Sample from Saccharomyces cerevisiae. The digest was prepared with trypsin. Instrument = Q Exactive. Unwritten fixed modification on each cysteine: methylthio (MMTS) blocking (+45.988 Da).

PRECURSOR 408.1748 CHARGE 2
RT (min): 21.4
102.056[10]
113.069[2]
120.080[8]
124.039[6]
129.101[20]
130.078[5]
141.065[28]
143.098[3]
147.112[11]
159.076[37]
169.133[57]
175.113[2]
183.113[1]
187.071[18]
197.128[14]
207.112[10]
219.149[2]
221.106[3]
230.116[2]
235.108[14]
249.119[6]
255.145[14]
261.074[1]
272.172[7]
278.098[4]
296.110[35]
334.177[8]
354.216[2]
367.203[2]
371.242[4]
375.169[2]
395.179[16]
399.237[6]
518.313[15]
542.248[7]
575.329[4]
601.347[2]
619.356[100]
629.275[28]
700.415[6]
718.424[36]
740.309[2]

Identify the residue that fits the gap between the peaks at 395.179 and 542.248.
The gap equals 147.069 and corresponds to phenylalanine (F), which has a residue mass of 147.068.

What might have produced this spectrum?
GESFVCK [0.99]

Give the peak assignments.
147.112	y1
296.110	y2
395.179	y3
542.248	y4
629.275	y5
187.071	b2
129.101	y1-H2O
278.098	y2-H2O
740.309	y6-H2O
159.076	a2
334.177	int(SFV)
102.056	immonium E
120.080	immonium F

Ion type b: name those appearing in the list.
b2.